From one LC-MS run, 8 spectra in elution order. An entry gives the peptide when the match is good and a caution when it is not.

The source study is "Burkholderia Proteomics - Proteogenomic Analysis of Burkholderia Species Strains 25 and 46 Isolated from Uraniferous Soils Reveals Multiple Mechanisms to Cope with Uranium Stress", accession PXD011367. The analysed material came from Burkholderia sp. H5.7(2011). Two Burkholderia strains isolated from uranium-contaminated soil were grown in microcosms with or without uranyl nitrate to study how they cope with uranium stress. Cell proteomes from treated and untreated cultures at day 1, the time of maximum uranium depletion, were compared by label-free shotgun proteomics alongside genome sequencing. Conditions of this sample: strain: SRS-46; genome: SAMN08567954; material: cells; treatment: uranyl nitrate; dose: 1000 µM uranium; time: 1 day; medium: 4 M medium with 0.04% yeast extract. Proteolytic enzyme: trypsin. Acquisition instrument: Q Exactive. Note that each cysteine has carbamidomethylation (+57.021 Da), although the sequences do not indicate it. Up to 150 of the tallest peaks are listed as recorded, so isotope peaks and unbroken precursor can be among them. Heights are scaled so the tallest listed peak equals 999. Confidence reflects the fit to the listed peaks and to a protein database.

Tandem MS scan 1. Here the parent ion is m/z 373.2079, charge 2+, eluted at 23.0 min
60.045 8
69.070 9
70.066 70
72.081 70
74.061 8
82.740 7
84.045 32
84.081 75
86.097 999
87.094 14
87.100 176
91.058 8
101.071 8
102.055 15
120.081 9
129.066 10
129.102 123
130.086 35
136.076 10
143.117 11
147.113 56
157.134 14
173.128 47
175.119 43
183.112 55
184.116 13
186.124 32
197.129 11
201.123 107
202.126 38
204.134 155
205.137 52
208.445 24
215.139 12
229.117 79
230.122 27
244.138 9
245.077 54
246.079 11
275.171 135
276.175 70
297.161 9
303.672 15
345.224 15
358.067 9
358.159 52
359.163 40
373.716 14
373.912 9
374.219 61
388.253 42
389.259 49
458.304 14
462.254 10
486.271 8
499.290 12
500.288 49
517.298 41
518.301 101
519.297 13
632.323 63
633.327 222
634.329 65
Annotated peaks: none
ID: not identified

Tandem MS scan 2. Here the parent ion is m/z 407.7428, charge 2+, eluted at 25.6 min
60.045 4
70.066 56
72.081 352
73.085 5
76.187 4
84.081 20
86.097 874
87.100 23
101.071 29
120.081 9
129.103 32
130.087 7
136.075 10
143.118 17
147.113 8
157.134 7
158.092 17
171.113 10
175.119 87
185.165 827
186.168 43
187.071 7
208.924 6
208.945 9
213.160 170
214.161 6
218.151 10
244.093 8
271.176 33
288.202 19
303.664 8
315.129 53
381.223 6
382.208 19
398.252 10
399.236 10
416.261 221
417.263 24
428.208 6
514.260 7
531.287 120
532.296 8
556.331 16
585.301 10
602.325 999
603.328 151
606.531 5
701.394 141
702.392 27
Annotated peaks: 175.119 is y1, 288.202 is y2, 416.261 is y3, 531.287 is y4, 602.325 is y5, 701.394 is y6, 213.160 is b2, 158.092 is y1-NH3, 271.176 is y2-NH3, 398.252 is y3-H2O, 514.260 is y4-NH3, 585.301 is y5-NH3, 185.165 is a2, 143.118 is VA-CO internal, 171.113 is VA internal, 187.071 is AD internal, 244.093 is DQ internal, 315.129 is ADQ internal, 72.081 is V immonium, 86.097 is L/I immonium, 101.071 is Q immonium, 73.085 is V immonium isotope, 87.100 is L/I immonium isotope, 186.168 is a2 isotope, 214.161 is b2 isotope, 417.263 is y3 isotope, 532.296 is y4 isotope, 603.328 is y5 isotope, 702.392 is y6 isotope
ID: LVADQIR (prob. 0.95)
Modifications: none; Precursor error: +0.2 ppm; Bond coverage: 6 of 6; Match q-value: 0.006

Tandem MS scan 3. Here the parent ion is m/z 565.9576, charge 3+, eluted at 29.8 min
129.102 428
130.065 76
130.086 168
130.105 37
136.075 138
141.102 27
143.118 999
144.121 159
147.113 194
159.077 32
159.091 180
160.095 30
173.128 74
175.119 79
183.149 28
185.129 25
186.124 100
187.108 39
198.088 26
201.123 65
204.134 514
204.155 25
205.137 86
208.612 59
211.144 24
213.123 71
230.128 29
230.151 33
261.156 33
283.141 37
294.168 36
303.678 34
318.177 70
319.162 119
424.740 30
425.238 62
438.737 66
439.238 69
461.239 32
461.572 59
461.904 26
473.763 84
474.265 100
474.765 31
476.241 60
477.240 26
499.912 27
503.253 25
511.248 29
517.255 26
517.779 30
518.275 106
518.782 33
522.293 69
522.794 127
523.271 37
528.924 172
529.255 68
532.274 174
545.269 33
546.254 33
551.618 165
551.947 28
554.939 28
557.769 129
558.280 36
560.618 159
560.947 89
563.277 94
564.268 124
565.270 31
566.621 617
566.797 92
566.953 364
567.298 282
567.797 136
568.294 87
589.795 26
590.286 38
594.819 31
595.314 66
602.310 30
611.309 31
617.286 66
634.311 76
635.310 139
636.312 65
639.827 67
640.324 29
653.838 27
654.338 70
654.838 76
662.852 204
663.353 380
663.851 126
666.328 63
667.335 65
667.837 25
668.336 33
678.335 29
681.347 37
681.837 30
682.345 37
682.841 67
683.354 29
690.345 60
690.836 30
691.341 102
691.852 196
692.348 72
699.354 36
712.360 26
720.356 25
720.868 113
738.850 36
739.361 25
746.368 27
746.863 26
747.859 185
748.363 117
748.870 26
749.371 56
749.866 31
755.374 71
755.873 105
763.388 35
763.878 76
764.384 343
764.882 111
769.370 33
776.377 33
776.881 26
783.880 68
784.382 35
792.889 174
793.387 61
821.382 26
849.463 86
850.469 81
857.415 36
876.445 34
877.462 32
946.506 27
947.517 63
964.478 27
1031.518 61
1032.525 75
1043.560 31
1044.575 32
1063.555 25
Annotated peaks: none
ID: no peptide assigned

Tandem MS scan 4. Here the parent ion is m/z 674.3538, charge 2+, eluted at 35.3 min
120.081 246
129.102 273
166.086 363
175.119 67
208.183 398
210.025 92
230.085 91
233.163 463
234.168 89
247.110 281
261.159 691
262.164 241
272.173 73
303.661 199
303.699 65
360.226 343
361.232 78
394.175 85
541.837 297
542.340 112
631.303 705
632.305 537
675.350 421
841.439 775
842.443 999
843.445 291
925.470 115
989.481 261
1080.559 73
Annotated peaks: none
ID: unidentified

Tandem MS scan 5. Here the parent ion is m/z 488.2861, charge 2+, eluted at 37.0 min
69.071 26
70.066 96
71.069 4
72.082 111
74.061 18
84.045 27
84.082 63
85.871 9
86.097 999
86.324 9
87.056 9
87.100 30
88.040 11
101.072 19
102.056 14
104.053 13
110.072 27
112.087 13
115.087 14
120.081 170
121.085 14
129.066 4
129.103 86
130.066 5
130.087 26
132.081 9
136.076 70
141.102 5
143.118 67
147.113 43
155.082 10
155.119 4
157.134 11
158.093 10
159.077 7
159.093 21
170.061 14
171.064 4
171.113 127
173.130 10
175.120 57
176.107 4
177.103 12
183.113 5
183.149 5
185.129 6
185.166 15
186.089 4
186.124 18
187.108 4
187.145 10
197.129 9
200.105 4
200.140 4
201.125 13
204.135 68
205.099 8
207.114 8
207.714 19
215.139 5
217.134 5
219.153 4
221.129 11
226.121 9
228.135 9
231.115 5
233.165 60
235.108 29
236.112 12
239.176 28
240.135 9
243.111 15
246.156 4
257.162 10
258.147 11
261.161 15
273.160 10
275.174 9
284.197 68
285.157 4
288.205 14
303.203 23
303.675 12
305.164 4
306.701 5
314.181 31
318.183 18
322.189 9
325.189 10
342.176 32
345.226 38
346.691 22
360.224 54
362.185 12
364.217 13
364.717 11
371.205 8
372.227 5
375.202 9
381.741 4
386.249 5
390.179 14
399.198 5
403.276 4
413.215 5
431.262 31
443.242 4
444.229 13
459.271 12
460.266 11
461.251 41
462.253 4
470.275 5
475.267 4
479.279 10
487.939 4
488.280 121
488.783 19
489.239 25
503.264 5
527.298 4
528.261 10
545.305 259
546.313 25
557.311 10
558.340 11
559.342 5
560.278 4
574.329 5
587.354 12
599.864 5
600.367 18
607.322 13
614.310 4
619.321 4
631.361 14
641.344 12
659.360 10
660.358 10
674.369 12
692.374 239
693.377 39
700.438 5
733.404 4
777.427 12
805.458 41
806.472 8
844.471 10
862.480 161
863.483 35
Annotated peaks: none
ID: not identified

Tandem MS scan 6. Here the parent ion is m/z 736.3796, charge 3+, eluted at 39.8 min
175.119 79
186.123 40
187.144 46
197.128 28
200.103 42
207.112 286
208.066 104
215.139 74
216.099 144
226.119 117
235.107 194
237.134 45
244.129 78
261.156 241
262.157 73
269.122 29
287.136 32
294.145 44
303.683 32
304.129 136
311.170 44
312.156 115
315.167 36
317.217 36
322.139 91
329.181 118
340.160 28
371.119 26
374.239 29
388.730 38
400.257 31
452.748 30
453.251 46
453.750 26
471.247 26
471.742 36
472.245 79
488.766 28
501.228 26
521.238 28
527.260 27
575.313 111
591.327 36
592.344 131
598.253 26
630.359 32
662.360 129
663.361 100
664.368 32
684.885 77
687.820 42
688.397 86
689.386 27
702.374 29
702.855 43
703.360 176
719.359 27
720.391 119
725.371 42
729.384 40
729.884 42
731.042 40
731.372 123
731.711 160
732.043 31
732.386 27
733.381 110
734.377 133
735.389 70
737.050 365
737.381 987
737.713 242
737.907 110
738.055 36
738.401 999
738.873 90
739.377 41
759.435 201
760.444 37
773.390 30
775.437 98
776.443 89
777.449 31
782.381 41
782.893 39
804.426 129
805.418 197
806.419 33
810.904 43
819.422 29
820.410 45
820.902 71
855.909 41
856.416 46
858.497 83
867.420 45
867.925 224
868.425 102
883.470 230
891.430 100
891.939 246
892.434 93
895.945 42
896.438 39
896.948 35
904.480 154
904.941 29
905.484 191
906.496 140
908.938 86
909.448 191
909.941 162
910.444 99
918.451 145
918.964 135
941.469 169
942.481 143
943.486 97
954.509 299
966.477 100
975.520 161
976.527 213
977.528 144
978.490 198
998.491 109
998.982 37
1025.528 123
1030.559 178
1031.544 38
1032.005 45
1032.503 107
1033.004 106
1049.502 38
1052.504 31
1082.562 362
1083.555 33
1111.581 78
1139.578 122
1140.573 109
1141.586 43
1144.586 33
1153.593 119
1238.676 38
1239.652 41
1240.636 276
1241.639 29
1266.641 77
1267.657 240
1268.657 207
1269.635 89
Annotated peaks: none
ID: no confident match

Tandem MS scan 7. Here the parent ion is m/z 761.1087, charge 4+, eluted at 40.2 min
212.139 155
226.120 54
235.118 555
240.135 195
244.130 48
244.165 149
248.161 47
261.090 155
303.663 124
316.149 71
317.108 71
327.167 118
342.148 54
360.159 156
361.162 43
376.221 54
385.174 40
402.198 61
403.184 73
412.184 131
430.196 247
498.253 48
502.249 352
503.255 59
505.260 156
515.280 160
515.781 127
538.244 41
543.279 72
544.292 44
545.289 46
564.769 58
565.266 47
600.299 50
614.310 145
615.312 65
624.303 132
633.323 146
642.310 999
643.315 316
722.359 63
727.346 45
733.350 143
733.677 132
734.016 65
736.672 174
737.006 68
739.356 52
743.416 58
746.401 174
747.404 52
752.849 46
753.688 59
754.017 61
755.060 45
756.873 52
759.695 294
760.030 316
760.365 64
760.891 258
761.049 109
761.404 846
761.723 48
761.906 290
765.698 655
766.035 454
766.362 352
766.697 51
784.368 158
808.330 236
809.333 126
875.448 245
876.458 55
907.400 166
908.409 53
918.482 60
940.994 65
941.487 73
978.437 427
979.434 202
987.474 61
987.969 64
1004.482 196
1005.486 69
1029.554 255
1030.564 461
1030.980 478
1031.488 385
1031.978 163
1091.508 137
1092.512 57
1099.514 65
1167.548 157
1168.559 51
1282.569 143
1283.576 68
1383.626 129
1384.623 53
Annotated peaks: none
ID: unassigned

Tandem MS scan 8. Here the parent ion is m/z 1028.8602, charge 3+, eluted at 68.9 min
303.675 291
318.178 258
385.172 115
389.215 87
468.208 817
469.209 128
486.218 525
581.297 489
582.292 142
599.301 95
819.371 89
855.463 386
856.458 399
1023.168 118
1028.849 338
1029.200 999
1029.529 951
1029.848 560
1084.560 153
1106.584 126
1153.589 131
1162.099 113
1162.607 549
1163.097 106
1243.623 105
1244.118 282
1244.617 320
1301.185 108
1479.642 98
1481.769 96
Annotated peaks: none
ID: none found